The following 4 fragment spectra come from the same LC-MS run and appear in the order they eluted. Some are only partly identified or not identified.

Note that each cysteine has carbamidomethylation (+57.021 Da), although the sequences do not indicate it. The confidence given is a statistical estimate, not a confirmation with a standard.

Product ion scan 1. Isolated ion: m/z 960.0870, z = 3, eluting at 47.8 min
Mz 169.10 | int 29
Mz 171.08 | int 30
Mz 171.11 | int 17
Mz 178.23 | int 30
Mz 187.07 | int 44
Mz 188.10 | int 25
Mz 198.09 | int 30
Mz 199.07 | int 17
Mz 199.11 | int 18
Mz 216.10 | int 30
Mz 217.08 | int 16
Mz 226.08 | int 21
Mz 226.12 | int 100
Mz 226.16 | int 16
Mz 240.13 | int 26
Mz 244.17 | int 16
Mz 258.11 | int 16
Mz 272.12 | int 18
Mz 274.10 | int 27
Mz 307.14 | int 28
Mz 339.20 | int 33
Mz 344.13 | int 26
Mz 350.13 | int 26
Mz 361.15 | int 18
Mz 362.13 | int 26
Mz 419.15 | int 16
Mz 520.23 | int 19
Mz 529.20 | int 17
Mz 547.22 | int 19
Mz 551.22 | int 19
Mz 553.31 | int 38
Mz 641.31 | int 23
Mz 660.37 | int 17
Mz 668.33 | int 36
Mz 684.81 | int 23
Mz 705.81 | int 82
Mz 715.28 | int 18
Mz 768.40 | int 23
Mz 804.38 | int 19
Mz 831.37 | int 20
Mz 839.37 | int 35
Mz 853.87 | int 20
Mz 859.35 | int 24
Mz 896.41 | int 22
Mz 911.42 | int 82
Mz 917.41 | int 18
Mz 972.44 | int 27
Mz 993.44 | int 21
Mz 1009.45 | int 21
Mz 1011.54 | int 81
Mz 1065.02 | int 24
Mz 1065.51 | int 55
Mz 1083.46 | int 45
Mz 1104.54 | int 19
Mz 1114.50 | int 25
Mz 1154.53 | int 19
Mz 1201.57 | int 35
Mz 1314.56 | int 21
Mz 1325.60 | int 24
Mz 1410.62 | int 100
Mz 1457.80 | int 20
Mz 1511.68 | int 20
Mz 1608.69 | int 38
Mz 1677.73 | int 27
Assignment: QSYGESPQLLS[Phospho]PTPTEGDQDDRSYK, strong
Matched intensity: 56% | Order not shown by the fragments: Q1-S2, Y3-S11, P14-E16, G17-D18, Q19-D20, S23-K25
Explained peaks:
Mz 169.10 | int 29 | label ?
Mz 171.08 | int 30 | label ?
Mz 171.11 | int 17 | label ?
Mz 178.23 | int 30 | label ?
Mz 187.07 | int 44 | label GE internal
Mz 188.10 | int 25 | label a_2
Mz 198.09 | int 30 | label b_2-H2O
Mz 199.07 | int 17 | label b_2-NH3
Mz 199.11 | int 18 | label y_3++
Mz 216.10 | int 30 | label b_2
Mz 217.08 | int 16 | label ES internal
Mz 226.08 | int 21 | label ?
Mz 226.12 | int 100 | label PQ internal
Mz 226.16 | int 16 | label ?
Mz 240.13 | int 26 | label ?
Mz 244.17 | int 16 | label ?
Mz 258.11 | int 16 | label ?
Mz 272.12 | int 18 | label ?
Mz 274.10 | int 27 | label GES internal
Mz 307.14 | int 28 | label ?
Mz 339.20 | int 33 | label PQL internal
Mz 344.13 | int 26 | label ?
Mz 350.13 | int 26 | label YGE internal
Mz 361.15 | int 18 | label b_3-H2O
Mz 362.13 | int 26 | label b_3-NH3
Mz 419.15 | int 16 | label b_4-NH3
Mz 520.23 | int 19 | label ?
Mz 529.20 | int 17 | label ?
Mz 547.22 | int 19 | label b_5-H2O
Mz 551.22 | int 19 | label ?
Mz 553.31 | int 38 | label y_4
Mz 641.31 | int 23 | label ?
Mz 660.37 | int 17 | label ?
Mz 668.33 | int 36 | label y_5
Mz 684.81 | int 23 | label ?
Mz 705.81 | int 82 | label y_12++
Mz 715.28 | int 18 | label ?
Mz 768.40 | int 23 | label ?
Mz 804.38 | int 19 | label ?
Mz 831.37 | int 20 | label ?
Mz 839.37 | int 35 | label y_15-H3PO4++
Mz 853.87 | int 20 | label ?
Mz 859.35 | int 24 | label b_8-H2O
Mz 896.41 | int 22 | label ?
Mz 911.42 | int 82 | label y_7
Mz 917.41 | int 18 | label ?
Mz 972.44 | int 27 | label b_9-H2O
Mz 993.44 | int 21 | label ?
Mz 1009.45 | int 21 | label ?
Mz 1011.54 | int 81 | label ?
Mz 1065.02 | int 24 | label y_19-H3PO4++
Mz 1065.51 | int 55 | label ?
Mz 1083.46 | int 45 | label y_9
Mz 1104.54 | int 19 | label ?
Mz 1114.50 | int 25 | label ?
Mz 1154.53 | int 19 | label ?
Mz 1201.57 | int 35 | label y_22-H3PO4++
Mz 1314.56 | int 21 | label ?
Mz 1325.60 | int 24 | label ?
Mz 1410.62 | int 100 | label y_12
Mz 1457.80 | int 20 | label ?
Mz 1511.68 | int 20 | label y_13
Mz 1608.69 | int 38 | label y_14
Mz 1677.73 | int 27 | label y_15-H3PO4

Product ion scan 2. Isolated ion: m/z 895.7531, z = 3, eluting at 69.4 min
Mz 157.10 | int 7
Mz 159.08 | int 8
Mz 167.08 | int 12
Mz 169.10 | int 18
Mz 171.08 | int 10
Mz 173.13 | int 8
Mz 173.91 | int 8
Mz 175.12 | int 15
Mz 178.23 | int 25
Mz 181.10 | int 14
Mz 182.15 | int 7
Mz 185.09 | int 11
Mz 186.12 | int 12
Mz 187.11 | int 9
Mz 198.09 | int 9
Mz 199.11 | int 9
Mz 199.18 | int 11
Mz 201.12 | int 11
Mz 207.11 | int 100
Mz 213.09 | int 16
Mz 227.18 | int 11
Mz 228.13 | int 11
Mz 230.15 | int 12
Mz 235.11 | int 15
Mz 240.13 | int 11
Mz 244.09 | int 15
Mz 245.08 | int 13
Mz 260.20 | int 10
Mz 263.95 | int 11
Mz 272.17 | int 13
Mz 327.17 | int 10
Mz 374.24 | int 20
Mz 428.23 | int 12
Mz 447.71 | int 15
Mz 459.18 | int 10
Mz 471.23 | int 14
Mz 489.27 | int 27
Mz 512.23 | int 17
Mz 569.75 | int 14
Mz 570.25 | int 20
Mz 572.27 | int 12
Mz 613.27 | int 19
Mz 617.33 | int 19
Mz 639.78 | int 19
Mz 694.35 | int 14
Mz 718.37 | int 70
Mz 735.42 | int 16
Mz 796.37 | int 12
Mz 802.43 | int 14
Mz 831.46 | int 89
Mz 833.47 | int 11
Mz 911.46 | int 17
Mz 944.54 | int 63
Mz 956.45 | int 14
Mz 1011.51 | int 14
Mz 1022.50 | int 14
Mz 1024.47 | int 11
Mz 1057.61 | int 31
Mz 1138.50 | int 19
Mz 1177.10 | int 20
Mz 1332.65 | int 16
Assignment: SFPSRS[Phospho]PSQGDEDSALILTQDNLK, weak; else SFPS[Phospho]RSPSQGDEDSALILTQDNLK, very weak; else SFPSRSPS[Phospho]QGDEDSALILTQDNLK, very weak
These differ only in where the modification sits.
Organism: Mus musculus
Explained peaks (first sequence):
Mz 157.10 | int 7 | label PS-CO internal
Mz 159.08 | int 8 | label SA internal
Mz 167.08 | int 12 | label PS-H2O internal
Mz 169.10 | int 18 | label ?
Mz 171.08 | int 10 | label ?
Mz 173.13 | int 8 | label ?
Mz 173.91 | int 8 | label ?
Mz 175.12 | int 15 | label ?
Mz 178.23 | int 25 | label ?
Mz 181.10 | int 14 | label ?
Mz 182.15 | int 7 | label ?
Mz 185.09 | int 11 | label PS internal
Mz 186.12 | int 12 | label ?
Mz 187.11 | int 9 | label ?
Mz 198.09 | int 9 | label ?
Mz 199.11 | int 9 | label ?
Mz 199.18 | int 11 | label LI-CO internal
Mz 201.12 | int 11 | label ?
Mz 207.11 | int 100 | label a_2
Mz 213.09 | int 16 | label ?
Mz 227.18 | int 11 | label LI internal
Mz 228.13 | int 11 | label NL internal
Mz 230.15 | int 12 | label ?
Mz 235.11 | int 15 | label b_2
Mz 240.13 | int 11 | label ?
Mz 244.09 | int 15 | label QD internal
Mz 245.08 | int 13 | label DE internal
Mz 260.20 | int 10 | label y_2
Mz 263.95 | int 11 | label ?
Mz 272.17 | int 13 | label ?
Mz 327.17 | int 10 | label ?
Mz 374.24 | int 20 | label y_3
Mz 428.23 | int 12 | label ?
Mz 447.71 | int 15 | label ?
Mz 459.18 | int 10 | label TQDN internal
Mz 471.23 | int 14 | label ?
Mz 489.27 | int 27 | label y_4
Mz 512.23 | int 17 | label ?
Mz 569.75 | int 14 | label ?
Mz 570.25 | int 20 | label ?
Mz 572.27 | int 12 | label ?
Mz 613.27 | int 19 | label ?
Mz 617.33 | int 19 | label y_5
Mz 639.78 | int 19 | label ?
Mz 694.35 | int 14 | label ?
Mz 718.37 | int 70 | label y_6
Mz 735.42 | int 16 | label ?
Mz 796.37 | int 12 | label ?
Mz 802.43 | int 14 | label ?
Mz 831.46 | int 89 | label y_7
Mz 833.47 | int 11 | label ?
Mz 911.46 | int 17 | label ?
Mz 944.54 | int 63 | label y_8
Mz 956.45 | int 14 | label b_9-H3PO4
Mz 1011.51 | int 14 | label ?
Mz 1022.50 | int 14 | label ?
Mz 1024.47 | int 11 | label ?
Mz 1057.61 | int 31 | label y_9
Mz 1138.50 | int 19 | label ?
Mz 1177.10 | int 20 | label y_22-H3PO4++
Mz 1332.65 | int 16 | label ?

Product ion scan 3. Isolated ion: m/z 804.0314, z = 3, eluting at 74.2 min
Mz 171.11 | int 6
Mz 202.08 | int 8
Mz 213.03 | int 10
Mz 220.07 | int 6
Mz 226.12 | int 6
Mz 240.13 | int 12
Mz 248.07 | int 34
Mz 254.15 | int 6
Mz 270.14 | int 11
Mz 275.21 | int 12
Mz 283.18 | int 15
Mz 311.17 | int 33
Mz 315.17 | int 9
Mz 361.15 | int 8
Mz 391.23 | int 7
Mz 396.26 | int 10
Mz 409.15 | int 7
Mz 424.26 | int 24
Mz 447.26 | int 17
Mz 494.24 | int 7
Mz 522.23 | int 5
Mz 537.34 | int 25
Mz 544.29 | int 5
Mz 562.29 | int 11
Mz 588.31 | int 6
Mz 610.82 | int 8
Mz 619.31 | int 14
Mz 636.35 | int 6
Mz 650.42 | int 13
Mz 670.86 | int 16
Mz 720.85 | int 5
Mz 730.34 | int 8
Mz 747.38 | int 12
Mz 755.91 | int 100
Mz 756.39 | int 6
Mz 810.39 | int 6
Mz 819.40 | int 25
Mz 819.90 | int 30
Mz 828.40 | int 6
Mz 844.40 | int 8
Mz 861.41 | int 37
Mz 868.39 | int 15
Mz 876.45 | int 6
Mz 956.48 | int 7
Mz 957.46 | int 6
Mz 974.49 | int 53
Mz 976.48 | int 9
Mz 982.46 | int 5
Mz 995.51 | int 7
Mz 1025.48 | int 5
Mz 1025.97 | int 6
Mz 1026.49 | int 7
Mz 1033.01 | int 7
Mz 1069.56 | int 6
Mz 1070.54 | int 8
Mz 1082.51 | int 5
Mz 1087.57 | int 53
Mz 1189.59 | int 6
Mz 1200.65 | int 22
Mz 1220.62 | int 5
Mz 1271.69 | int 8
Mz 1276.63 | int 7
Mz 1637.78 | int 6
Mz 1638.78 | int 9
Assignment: SCLSNLPTYSGHFTMRS[Phospho]PFK, moderate; else SCLSNLPTYSGHFT[Phospho]MRSPFK, very weak
These differ only in where the modification sits.
Organism: Mus musculus
Explained peaks (first sequence):
Mz 171.11 | int 6 | label ?
Mz 202.08 | int 8 | label ?
Mz 213.03 | int 10 | label ?
Mz 220.07 | int 6 | label a_2
Mz 226.12 | int 6 | label ?
Mz 240.13 | int 12 | label ?
Mz 248.07 | int 34 | label b_2
Mz 254.15 | int 6 | label ?
Mz 270.14 | int 11 | label ?
Mz 275.21 | int 12 | label ?
Mz 283.18 | int 15 | label ?
Mz 311.17 | int 33 | label ?
Mz 315.17 | int 9 | label ?
Mz 361.15 | int 8 | label b_3
Mz 391.23 | int 7 | label y_3
Mz 396.26 | int 10 | label ?
Mz 409.15 | int 7 | label ?
Mz 424.26 | int 24 | label ?
Mz 447.26 | int 17 | label ?
Mz 494.24 | int 7 | label ?
Mz 522.23 | int 5 | label ?
Mz 537.34 | int 25 | label ?
Mz 544.29 | int 5 | label ?
Mz 562.29 | int 11 | label ?
Mz 588.31 | int 6 | label ?
Mz 610.82 | int 8 | label ?
Mz 619.31 | int 14 | label ?
Mz 636.35 | int 6 | label ?
Mz 650.42 | int 13 | label ?
Mz 670.86 | int 16 | label ?
Mz 720.85 | int 5 | label ?
Mz 730.34 | int 8 | label ?
Mz 747.38 | int 12 | label ?
Mz 755.91 | int 100 | label ?
Mz 756.39 | int 6 | label ?
Mz 810.39 | int 6 | label ?
Mz 819.40 | int 25 | label y_14-H3PO4++
Mz 819.90 | int 30 | label y_14-H3PO4++ iso1
Mz 828.40 | int 6 | label ?
Mz 844.40 | int 8 | label ?
Mz 861.41 | int 37 | label ?
Mz 868.39 | int 15 | label y_14++
Mz 876.45 | int 6 | label ?
Mz 956.48 | int 7 | label ?
Mz 957.46 | int 6 | label ?
Mz 974.49 | int 53 | label ?
Mz 976.48 | int 9 | label y_17-H3PO4++
Mz 982.46 | int 5 | label ?
Mz 995.51 | int 7 | label y_8-H3PO4
Mz 1025.48 | int 5 | label ?
Mz 1025.97 | int 6 | label ?
Mz 1026.49 | int 7 | label ?
Mz 1033.01 | int 7 | label y_18-H3PO4++
Mz 1069.56 | int 6 | label ?
Mz 1070.54 | int 8 | label ?
Mz 1082.51 | int 5 | label ?
Mz 1087.57 | int 53 | label ?
Mz 1189.59 | int 6 | label y_10-H3PO4
Mz 1200.65 | int 22 | label ?
Mz 1220.62 | int 5 | label ?
Mz 1271.69 | int 8 | label ?
Mz 1276.63 | int 7 | label y_11-H3PO4
Mz 1637.78 | int 6 | label y_14-H3PO4
Mz 1638.78 | int 9 | label y_14-H3PO4 iso1

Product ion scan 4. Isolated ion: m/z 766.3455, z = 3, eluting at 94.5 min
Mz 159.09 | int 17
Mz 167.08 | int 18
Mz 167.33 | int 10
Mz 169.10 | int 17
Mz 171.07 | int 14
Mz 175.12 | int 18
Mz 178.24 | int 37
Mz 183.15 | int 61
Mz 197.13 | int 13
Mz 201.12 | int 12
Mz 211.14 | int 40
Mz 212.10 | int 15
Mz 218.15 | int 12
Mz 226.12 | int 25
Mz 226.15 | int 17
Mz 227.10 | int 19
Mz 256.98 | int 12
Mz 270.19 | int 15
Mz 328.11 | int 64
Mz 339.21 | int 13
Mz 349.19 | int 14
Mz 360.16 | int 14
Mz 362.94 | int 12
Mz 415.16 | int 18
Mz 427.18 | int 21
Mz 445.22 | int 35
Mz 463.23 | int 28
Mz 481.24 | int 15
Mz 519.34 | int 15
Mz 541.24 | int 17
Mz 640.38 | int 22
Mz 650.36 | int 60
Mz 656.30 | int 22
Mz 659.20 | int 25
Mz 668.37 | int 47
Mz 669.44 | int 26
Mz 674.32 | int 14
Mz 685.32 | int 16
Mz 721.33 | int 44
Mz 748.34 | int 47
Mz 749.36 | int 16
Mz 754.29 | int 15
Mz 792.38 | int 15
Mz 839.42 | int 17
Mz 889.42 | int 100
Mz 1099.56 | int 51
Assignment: QSS[Phospho]FEIPDDVPLPAGWEMAK, weak; else QS[Phospho]SFEIPDDVPLPAGWEMAK, weak
These differ only in where the modification sits.
Organism: Mus musculus
Explained peaks (first sequence):
Mz 159.09 | int 17 | label imm W
Mz 167.08 | int 18 | label ?
Mz 167.33 | int 10 | label ?
Mz 169.10 | int 17 | label ?
Mz 171.07 | int 14 | label ?
Mz 175.12 | int 18 | label ?
Mz 178.24 | int 37 | label ?
Mz 183.15 | int 61 | label ?
Mz 197.13 | int 13 | label ?
Mz 201.12 | int 12 | label y_2-NH3
Mz 211.14 | int 40 | label ?
Mz 212.10 | int 15 | label ?
Mz 218.15 | int 12 | label y_2
Mz 226.12 | int 25 | label PAG internal
Mz 226.15 | int 17 | label ?
Mz 227.10 | int 19 | label ?
Mz 256.98 | int 12 | label ?
Mz 270.19 | int 15 | label ?
Mz 328.11 | int 64 | label PDD internal
Mz 339.21 | int 13 | label ?
Mz 349.19 | int 14 | label y_3
Mz 360.16 | int 14 | label ?
Mz 362.94 | int 12 | label ?
Mz 415.16 | int 18 | label ?
Mz 427.18 | int 21 | label PDDV internal
Mz 445.22 | int 35 | label y_8++
Mz 463.23 | int 28 | label ?
Mz 481.24 | int 15 | label ?
Mz 519.34 | int 15 | label ?
Mz 541.24 | int 17 | label PAGWE internal
Mz 640.38 | int 22 | label ?
Mz 650.36 | int 60 | label ?
Mz 656.30 | int 22 | label ?
Mz 659.20 | int 25 | label b_5
Mz 668.37 | int 47 | label ?
Mz 669.44 | int 26 | label ?
Mz 674.32 | int 14 | label b_6-H3PO4
Mz 685.32 | int 16 | label ?
Mz 721.33 | int 44 | label y_6
Mz 748.34 | int 47 | label ?
Mz 749.36 | int 16 | label ?
Mz 754.29 | int 15 | label b_6-H2O
Mz 792.38 | int 15 | label y_7
Mz 839.42 | int 17 | label ?
Mz 889.42 | int 100 | label y_8
Mz 1099.56 | int 51 | label y_10

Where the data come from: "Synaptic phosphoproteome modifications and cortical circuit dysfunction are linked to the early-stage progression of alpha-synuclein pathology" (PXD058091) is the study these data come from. The sample is from Mus musculus. Sample details: strain: C57; material: sensorimotor cortex homogenate; treatment: alpha-synuclein preformed fibrils; time: 3 months post-injection; extract: phosphopeptide enrichment (PolyMAC). Protein digestion was performed with trypsin. Mass spectrometer Orbitrap Fusion Lumos, fragmentation HCD.